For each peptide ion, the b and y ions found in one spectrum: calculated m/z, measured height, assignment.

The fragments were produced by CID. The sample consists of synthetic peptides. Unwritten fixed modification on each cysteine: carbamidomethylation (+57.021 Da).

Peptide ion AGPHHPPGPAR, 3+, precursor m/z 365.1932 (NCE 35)
1) 731.395 = 2 y(7)
2) 597.289 = 1 b(6)
3) 594.336 = 6 y(6)
4) 511.768 = 3 y(10)++
5) 500.236 = 45 b(5)
6) 497.283 = 21 y(5)
7) 483.257 = 18 y(9)++
8) 460.230 = 4 b(10)++
9) 434.730 = 7 y(8)++
10) 400.230 = 5 y(4)
11) 376.185 = 4 b(8)++
12) 366.201 = 4 y(7)++
13) 347.675 = 61 b(7)++
14) 343.209 = 3 y(3)
15) 299.148 = 7 b(6)++
16) 297.672 = 100 y(6)++
17) 250.622 = 9 b(5)++
18) 249.145 = 17 y(5)++
19) 226.119 = 2 b(3)
20) 200.619 = 4 y(4)++
21) 182.092 = 1 b(4)++
22) 175.119 = 5 y(1)
23) 172.108 = 2 y(3)++
24) 129.066 = 7 b(2)

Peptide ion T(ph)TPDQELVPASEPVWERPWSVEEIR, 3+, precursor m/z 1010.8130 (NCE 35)
1) 1326.159 = 2 y(22)++
2) 1268.645 = 5 y(21)++
3) 1204.616 = 15 y(20)++
4) 1140.095 = 28 y(19)++
5) 1083.553 = 17 y(18)++
6) 1015.521 = 1 y(8)
7) 985.492 = 4 y(16)++
8) 964.402 = 100 b(8)
9) 949.973 = 5 y(15)++
10) 918.468 = 1 y(7)
11) 906.457 = 3 y(14)++
12) 865.334 = 1 b(7)
13) 841.936 = 7 y(13)++
14) 743.875 = 3 y(11)++
15) 732.389 = 2 y(6)
16) 623.207 = 1 b(5)
17) 586.315 = 1 y(9)++
18) 495.149 = 1 b(4)

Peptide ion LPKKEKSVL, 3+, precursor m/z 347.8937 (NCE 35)
1) 703.435 = 1 y(6)
2) 464.795 = 100 y(8)++
3) 455.790 = 42 b(8)++
4) 446.297 = 4 y(4)
5) 416.269 = 5 y(7)++
6) 362.739 = 1 b(6)++
7) 211.144 = 1 b(2)
8) 132.102 = 7 y(1)

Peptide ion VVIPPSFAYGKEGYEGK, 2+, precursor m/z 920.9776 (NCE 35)
1) 1529.727 = 9 y(14)
2) 1432.674 = 3 y(13)
3) 1030.484 = 1 y(9)
4) 867.421 = 2 y(8)
5) 847.925 = 1 b(16)++
6) 821.909 = 10 y(15)++
7) 811.471 = 1 b(8)
8) 765.367 = 100 y(14)++
9) 740.434 = 1 b(7)
10) 682.304 = 1 y(6)

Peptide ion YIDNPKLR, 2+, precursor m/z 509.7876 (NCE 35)
1) 844.456 = 11 b(7)
2) 742.421 = 100 y(6)
3) 627.394 = 29 y(5)
4) 513.351 = 11 y(4)
5) 428.256 = 29 y(7)++
6) 416.298 = 21 y(3)
7) 392.182 = 14 b(3)
8) 371.714 = 32 y(6)++
9) 314.200 = 11 y(5)++
10) 288.203 = 7 y(2)
11) 277.155 = 18 b(2)
12) 175.119 = 25 y(1)

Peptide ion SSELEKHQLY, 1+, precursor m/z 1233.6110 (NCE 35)
1) 1059.547 = 2 y(8)
2) 1052.537 = 100 b(9)
3) 939.453 = 40 b(8)
4) 930.504 = 3 y(7)
5) 817.420 = 2 y(6)
6) 811.394 = 2 b(7)
7) 688.378 = 8 y(5)
8) 674.336 = 4 b(6)
9) 560.283 = 11 y(4)
10) 546.241 = 3 b(5)

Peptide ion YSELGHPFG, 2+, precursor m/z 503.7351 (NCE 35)
1) 843.400 = 31 y(8)
2) 784.362 = 1 b(7)
3) 756.367 = 100 y(7)
4) 687.310 = 23 b(6)
5) 627.325 = 64 y(6)
6) 550.251 = 2 b(5)
7) 514.241 = 71 y(5)
8) 493.229 = 29 b(4)
9) 466.219 = 25 b(8)++
10) 457.219 = 13 y(4)
11) 422.203 = 6 y(8)++
12) 380.145 = 26 b(3)
13) 378.687 = 3 y(7)++
14) 320.160 = 43 y(3)
15) 251.103 = 46 b(2)
16) 223.108 = 41 y(2)

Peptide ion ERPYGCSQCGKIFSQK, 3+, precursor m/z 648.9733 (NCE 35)
1) 1323.557 = 2 b(11)
2) 1195.462 = 9 b(10)
3) 1182.594 = 2 y(10)
4) 1138.440 = 9 b(9)
5) 1095.562 = 3 y(9)
6) 978.410 = 24 b(8)
7) 967.503 = 38 y(8)
8) 908.435 = 20 y(15)++
9) 899.904 = 44 b(15)++
10) 850.351 = 15 b(7)
11) 835.874 = 17 b(14)++
12) 830.385 = 100 y(14)++
13) 807.472 = 39 y(7)
14) 792.358 = 35 b(13)++
15) 781.858 = 9 y(13)++
16) 763.319 = 23 b(6)
17) 750.451 = 8 y(6)
18) 718.824 = 42 b(12)++
19) 700.326 = 17 y(12)++
20) 671.816 = 3 y(11)++
21) 662.282 = 11 b(11)++
22) 622.356 = 42 y(5)
23) 603.289 = 17 b(5)
24) 598.235 = 9 b(10)++
25) 591.800 = 12 y(10)++
26) 569.724 = 20 b(9)++
27) 548.284 = 6 y(9)++
28) 546.267 = 14 b(4)
29) 509.272 = 26 y(4)
30) 489.709 = 11 b(8)++
31) 484.255 = 18 y(8)++
32) 425.679 = 8 b(7)++
33) 404.240 = 3 y(7)++
34) 383.204 = 2 b(3)
35) 382.163 = 5 b(6)++
36) 375.729 = 2 y(6)++
37) 362.203 = 17 y(3)
38) 311.682 = 2 y(5)++
39) 286.151 = 21 b(2)
40) 275.171 = 5 y(2)

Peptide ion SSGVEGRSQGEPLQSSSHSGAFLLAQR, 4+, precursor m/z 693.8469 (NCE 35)
1) 1143.541 = 4 b(23)++
2) 1086.999 = 6 b(22)++
3) 1074.481 = 7 b(11)
4) 1013.465 = 7 b(21)++
5) 942.982 = 7 y(18)++
6) 895.783 = 2 y(26)+++
7) 888.417 = 1 b(9)
8) 875.510 = 1 y(8)
9) 849.950 = 41 y(16)++
10) 847.765 = 12 y(24)+++
11) 824.070 = 4 b(25)+++
12) 818.488 = 2 y(7)
13) 814.742 = 100 y(23)+++
14) 801.423 = 4 y(15)++
15) 800.391 = 7 b(24)+++
16) 771.728 = 21 y(22)+++
17) 762.696 = 8 b(23)+++
18) 747.451 = 2 y(6)
19) 744.881 = 5 y(14)++
20) 725.002 = 4 b(22)+++
21) 680.852 = 7 y(13)++
22) 675.979 = 2 b(21)+++
23) 642.813 = 3 b(13)++
24) 637.336 = 1 y(12)++
25) 600.383 = 4 y(5)
26) 566.969 = 31 y(16)+++
27) 537.744 = 11 b(11)++
28) 487.299 = 9 y(4)
29) 460.204 = 2 b(5)
30) 444.712 = 1 b(9)++
31) 374.215 = 7 y(3)
32) 331.161 = 4 b(4)
33) 303.178 = 4 y(2)

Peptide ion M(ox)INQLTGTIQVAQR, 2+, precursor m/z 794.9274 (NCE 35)
1) 1414.736 = 13 b(13)
2) 1328.728 = 20 y(12)
3) 1286.677 = 14 b(12)
4) 1215.640 = 43 b(11)
5) 1214.685 = 15 y(11)
6) 1116.572 = 16 b(10)
7) 1086.627 = 29 y(10)
8) 988.513 = 21 b(9)
9) 973.543 = 100 y(9)
10) 875.429 = 8 b(8)
11) 872.495 = 75 y(8)
12) 815.473 = 16 y(7)
13) 774.381 = 5 b(7)
14) 721.410 = 2 y(13)++
15) 717.360 = 25 b(6)
16) 714.426 = 29 y(6)
17) 664.868 = 12 y(12)++
18) 616.312 = 43 b(5)
19) 607.846 = 2 y(11)++
20) 601.342 = 64 y(5)
21) 503.228 = 18 b(4)
22) 473.283 = 30 y(4)
23) 375.170 = 11 b(3)
24) 374.215 = 47 y(3)
25) 303.178 = 10 y(2)
26) 261.127 = 4 b(2)

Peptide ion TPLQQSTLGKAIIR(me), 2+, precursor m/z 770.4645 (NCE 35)
1) 1351.794 = 14 b(13)
2) 1341.821 = 9 y(12)
3) 1238.710 = 6 b(12)
4) 1228.737 = 16 y(11)
5) 1125.626 = 6 b(11)
6) 1100.679 = 47 y(10)
7) 1054.589 = 7 b(10)
8) 972.620 = 60 y(9)
9) 926.494 = 2 b(9)
10) 885.588 = 21 y(8)
11) 869.473 = 7 b(8)
12) 784.540 = 19 y(7)
13) 756.389 = 4 b(7)
14) 719.941 = 45 y(13)++
15) 676.401 = 7 b(13)++
16) 671.456 = 100 y(6)
17) 655.341 = 7 b(6)
18) 619.859 = 3 b(12)++
19) 614.435 = 33 y(5)
20) 568.309 = 15 b(5)
21) 563.317 = 3 b(11)++
22) 550.843 = 10 y(10)++
23) 486.340 = 16 y(4)
24) 443.298 = 1 y(8)++
25) 440.250 = 11 b(4)
26) 415.303 = 7 y(3)
27) 392.774 = 1 y(7)++
28) 312.192 = 5 b(3)
29) 302.219 = 4 y(2)

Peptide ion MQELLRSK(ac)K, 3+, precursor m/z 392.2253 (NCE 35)
1) 522.314 = 100 y(8)++
2) 458.285 = 89 y(7)++
3) 386.213 = 2 b(6)++
4) 337.221 = 2 y(5)++
5) 260.106 = 11 b(2)